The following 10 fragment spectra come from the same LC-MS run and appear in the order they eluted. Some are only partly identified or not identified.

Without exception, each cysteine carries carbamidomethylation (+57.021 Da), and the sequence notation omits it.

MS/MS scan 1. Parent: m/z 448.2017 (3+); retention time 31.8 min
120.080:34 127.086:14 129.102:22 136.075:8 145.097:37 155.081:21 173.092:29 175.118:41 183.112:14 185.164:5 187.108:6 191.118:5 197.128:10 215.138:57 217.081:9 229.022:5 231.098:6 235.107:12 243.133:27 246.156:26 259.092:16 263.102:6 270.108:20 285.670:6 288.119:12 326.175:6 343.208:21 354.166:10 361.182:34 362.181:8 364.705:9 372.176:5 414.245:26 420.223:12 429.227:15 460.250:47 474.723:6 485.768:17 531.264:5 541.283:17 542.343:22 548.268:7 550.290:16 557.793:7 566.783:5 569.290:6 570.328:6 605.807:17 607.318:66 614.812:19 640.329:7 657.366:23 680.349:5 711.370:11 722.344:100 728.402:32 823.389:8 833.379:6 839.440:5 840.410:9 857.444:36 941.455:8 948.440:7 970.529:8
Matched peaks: {"y1": 175.118, "y2": 246.156, "y4": 569.290, "y5": 640.329, "y6": 711.370, "y7": 840.410, "y8": 941.455, "y10²⁺": 548.268, "y7-NH3": 823.389}
Candidates:
- SCGPTEAAHWAR (probable)
Mods: only the fixed ones | From protein: Apical junction component 1 homolog (AJM1, C9J069) | Order not fixed by the main ion series: S1-C2, G3-P4, H9-W10

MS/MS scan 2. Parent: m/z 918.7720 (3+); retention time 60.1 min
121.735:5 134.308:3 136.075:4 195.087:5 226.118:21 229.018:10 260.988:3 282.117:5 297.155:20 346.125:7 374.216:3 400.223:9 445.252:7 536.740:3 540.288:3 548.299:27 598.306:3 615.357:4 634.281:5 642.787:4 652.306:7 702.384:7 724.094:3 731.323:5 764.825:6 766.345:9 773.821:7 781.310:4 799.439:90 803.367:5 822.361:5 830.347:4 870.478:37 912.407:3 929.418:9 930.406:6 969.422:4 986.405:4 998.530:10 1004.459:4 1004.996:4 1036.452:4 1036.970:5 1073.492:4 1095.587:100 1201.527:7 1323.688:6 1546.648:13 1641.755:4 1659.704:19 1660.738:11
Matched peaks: {"y4": 374.216, "y5": 445.252, "y7": 615.357, "y8": 702.384, "y9": 799.439, "y9²⁺": 400.223, "y10": 870.478, "y11": 998.530, "y12": 1095.587, "y12²⁺": 548.299, "y14": 1323.688, "b2": 195.087, "b3": 282.117, "b7": 652.306, "b8": 766.345, "b9": 929.418, "b12": 1201.527, "b15": 1546.648, "b15²⁺": 773.821, "b16": 1659.704, "b10-NH3": 969.422, "b13-H2O²⁺": 642.787, "b15-H2O²⁺": 764.825, "internal-PQ": 226.118, "internal-PQA": 297.155, "internal-TED": 346.125, "imm. Y": 136.075}
Candidates:
- GHSPTTANYGSQTEDLPQAPSGLAAAGR (confident)
Mods: none | From protein: Protein bassoon (BSN, Q9UPA5) | Order not fixed by the main ion series: G1-H2, P4-A7, G10-Q12, T13-E14, G22-L23, A25-R28

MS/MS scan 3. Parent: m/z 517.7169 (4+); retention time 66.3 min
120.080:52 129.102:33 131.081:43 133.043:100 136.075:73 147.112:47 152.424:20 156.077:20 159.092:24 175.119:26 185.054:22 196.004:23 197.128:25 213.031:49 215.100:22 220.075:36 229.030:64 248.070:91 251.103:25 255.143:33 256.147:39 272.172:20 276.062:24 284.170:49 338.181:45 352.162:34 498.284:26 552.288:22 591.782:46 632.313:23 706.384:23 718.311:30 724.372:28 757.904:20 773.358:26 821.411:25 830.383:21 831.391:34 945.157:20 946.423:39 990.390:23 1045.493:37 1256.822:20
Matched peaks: {"y1": 147.112, "y2": 284.170, "y5": 718.311, "y6": 831.391, "y7": 946.423, "y8": 1045.493, "y9²⁺": 591.782, "y12²⁺": 773.358, "b2": 248.070, "y1-H2O": 129.102, "a2": 220.075, "internal-SLH": 338.181, "internal-HVD": 352.162, "imm. C(cam)": 133.043, "imm. Y": 136.075, "imm. W": 159.092}
Candidates:
- SCCDYSLHVDISEW[Dioxidation]HK (probable)
Mods: dioxidation on W14 | From protein: Dihydropyrimidinase-related protein 2 (DPYSL2, Q16555) | Order not fixed by the main ion series: S1-C2, C3-D4, Y5-L7, S12-W14

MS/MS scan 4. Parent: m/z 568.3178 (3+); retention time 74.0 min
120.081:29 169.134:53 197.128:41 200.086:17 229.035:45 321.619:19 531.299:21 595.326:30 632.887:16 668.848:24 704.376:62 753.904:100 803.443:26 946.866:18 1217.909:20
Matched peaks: {"y10²⁺": 531.299, "y11²⁺": 595.326, "y12²⁺": 668.848, "y13²⁺": 704.376, "y14²⁺": 753.904, "y15²⁺": 803.443, "b2": 197.128, "a2": 169.134, "imm. F": 120.081}
Candidates:
- PVVAFQAGSFLASRPR (probable)
Mods: none | From protein: MAP kinase-activating death domain protein (MADD, Q8WXG6) | Order not fixed by the main ion series: A7-R16

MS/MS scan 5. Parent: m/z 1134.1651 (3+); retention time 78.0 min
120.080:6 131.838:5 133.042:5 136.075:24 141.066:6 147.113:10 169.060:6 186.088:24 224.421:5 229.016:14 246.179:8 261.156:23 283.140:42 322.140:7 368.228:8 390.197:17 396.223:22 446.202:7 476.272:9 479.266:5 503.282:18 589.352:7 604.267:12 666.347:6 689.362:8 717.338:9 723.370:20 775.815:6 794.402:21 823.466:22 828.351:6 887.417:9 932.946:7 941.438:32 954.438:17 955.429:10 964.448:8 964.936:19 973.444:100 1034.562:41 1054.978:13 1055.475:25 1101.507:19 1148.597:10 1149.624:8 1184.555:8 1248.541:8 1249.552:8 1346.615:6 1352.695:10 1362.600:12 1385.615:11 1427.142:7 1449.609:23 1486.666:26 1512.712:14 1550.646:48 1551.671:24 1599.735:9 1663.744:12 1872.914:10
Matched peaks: {"y1": 147.113, "y2": 246.179, "y4": 476.272, "y5": 589.352, "y7": 823.466, "y9": 1034.562, "y10": 1148.597, "y12": 1352.695, "y13": 1512.712, "y23²⁺": 1346.615, "b2": 186.088, "b2-NH3": 169.060, "imm. F": 120.080, "imm. C(cam)": 133.042}
Candidates:
- ANFNTCTECQTTVCSLCGFNPNPHLTEVK selected as M+1 (probable)
Mods: only the fixed ones | From protein: Protein piccolo (PCLO, Q9Y6V0) | Order not fixed by the main ion series: A1-N2, F3-C6, T7-L16, G18-F19, P21-N22, P23-H24, T26-E27

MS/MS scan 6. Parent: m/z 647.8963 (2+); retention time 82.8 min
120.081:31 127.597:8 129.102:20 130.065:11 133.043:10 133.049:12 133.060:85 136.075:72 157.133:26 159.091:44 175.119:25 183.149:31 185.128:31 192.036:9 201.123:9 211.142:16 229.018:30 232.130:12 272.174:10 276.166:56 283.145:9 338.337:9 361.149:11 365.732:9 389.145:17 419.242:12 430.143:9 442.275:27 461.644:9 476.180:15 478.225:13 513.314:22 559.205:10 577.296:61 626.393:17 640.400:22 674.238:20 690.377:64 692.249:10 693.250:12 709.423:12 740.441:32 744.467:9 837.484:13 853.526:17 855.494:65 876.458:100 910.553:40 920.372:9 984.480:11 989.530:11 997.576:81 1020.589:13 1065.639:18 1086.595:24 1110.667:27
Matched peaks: {"y1": 175.119, "y4": 442.275, "y5": 513.314, "y6": 626.393, "y7": 740.441, "y9": 910.553, "y10": 997.576, "y11": 1110.667, "b2": 185.128, "b9": 853.526, "a2": 157.133}
Candidates:
- AIISGLNLAPVAR (confident)
Mods: none | From protein: Rap guanine nucleotide exchange factor 2 (RAPGEF2, Q9Y4G8) | Order not fixed by the main ion series: A1-I2, G5-L6, P10-A12

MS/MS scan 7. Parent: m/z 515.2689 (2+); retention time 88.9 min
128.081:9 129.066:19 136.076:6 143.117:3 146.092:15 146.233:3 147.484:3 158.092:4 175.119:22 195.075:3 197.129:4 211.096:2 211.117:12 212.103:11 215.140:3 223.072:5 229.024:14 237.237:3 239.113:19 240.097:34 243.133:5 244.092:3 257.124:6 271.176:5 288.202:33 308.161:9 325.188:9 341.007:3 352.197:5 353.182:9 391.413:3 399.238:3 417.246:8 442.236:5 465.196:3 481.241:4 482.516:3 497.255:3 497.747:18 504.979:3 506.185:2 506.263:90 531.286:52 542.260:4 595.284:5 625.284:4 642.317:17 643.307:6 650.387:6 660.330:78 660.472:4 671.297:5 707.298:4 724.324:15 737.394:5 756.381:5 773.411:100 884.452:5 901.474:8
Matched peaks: {"y1": 175.119, "y2": 288.202, "y3": 417.246, "y4": 531.286, "y5": 660.330, "y6": 773.411, "y7": 901.474, "b2": 257.124, "y1-NH3": 158.092, "y2-NH3": 271.176, "y3-H2O": 399.238, "y5-H2O": 642.317, "y5-NH3": 643.307, "y6-NH3": 756.381, "y7-NH3": 884.452, "y7-H2O²⁺": 442.236, "b2-H2O": 239.113, "b2-NH3": 240.097, "b3-H2O": 352.197, "b3-NH3": 353.182, "b4-H2O": 481.241, "b5-H2O": 595.284, "b6-H2O": 724.324, "precursor-H2O²⁺": 506.263, "internal-LE-CO": 215.140, "internal-LE": 243.133, "internal-EN": 244.092}
Candidates:
- QQLENELR (confident)
Mods: none | From protein: Neurofilament medium polypeptide (NEFM, P07197) | Order not fixed by the main ion series: none

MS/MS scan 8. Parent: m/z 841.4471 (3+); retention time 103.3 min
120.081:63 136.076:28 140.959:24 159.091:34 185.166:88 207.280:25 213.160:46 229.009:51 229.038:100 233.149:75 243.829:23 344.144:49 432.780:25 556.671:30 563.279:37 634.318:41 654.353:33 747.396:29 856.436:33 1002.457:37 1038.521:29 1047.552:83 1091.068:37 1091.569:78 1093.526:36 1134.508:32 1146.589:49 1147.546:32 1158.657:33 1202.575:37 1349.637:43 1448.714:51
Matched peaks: {"y5": 563.279, "y6": 634.318, "y7": 747.396, "y11": 1158.657, "y20²⁺": 1047.552, "y21²⁺": 1091.068, "b2": 213.160, "y22-NH3²⁺": 1146.589, "a2": 185.166, "y21²⁺ isotope": 1091.569}
Candidates:
- VLQSPVSSEDHAILQAVIAGDLMK selected as M+1 (probable)
Mods: none | From protein: Diacylglycerol kinase iota (DGKI, O75912) | Order not fixed by the main ion series: V1-L2, P5-I13, L14-V17, G20-K24

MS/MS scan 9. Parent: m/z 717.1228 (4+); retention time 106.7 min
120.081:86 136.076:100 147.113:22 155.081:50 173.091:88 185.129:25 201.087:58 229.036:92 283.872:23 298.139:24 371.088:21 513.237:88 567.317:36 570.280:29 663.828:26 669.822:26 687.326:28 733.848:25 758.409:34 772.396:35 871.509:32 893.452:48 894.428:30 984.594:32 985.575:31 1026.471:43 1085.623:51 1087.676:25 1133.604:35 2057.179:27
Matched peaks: {"y1": 147.113, "y6": 758.409, "y7": 871.509, "y8": 984.594, "y9": 1085.623, "b2": 201.087, "b3": 298.139, "b12²⁺": 669.822, "a2": 173.091, "imm. F": 120.081}
Candidates:
- AEPFENHSALEIAEQLTLLDHLVFK selected as M+1 (likely)
- AEPFENHSALEIAEQ[Deamidated]LTLLDHLVFK (unlikely)
- AEPFEN[Deamidated]HSALEIAEQLTLLDHLVFK (unlikely)
From protein: Ras-specific guanine nucleotide-releasing factor 1 (RASGRF1, Q13972)

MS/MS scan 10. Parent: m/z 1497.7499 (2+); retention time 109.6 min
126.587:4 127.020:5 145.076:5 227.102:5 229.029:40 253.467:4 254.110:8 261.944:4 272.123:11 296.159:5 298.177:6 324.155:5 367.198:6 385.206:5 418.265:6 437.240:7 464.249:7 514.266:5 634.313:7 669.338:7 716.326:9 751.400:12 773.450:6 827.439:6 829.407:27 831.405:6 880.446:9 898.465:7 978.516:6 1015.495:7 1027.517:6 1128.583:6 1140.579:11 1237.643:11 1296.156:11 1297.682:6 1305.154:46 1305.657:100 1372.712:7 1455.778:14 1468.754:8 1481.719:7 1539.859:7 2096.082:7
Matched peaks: {"y4": 418.265, "y7": 773.450, "y11": 1237.643, "y13": 1481.719, "y24²⁺": 1305.154, "b3": 272.123, "b4": 385.206, "b8": 827.439, "b9": 898.465, "y24-H2O²⁺": 1296.156, "b3-H2O": 254.110, "b4-H2O": 367.198, "b5-H2O": 464.249, "b9-H2O": 880.446, "internal-PPT": 296.159, "internal-PSL": 298.177, "internal-PPTFA": 514.266, "y24²⁺ isotope": 1305.657}
Candidates:
- SPSLPPTFAGTLTELEDSFTEQVQSLAK selected as M+1 (probable)
Mods: none | From protein: IQ motif and SEC7 domain-containing protein 3 (IQSEC3, Q9UPP2) | Order not fixed by the main ion series: S1-S3, P5-F8, G10-L15, E16-D17, S18-E21, Q22-Q24, S25-K28

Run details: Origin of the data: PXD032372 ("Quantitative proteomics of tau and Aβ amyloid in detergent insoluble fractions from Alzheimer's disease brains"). Source species: Homo sapiens. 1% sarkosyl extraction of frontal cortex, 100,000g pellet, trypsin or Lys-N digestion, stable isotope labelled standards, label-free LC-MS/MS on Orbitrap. The sample: material: frontal cortex; clinical group: Alzheimer's disease. The protease used was trypsin. Spectra from Orbitrap Eclipse, fragmentation method HCD.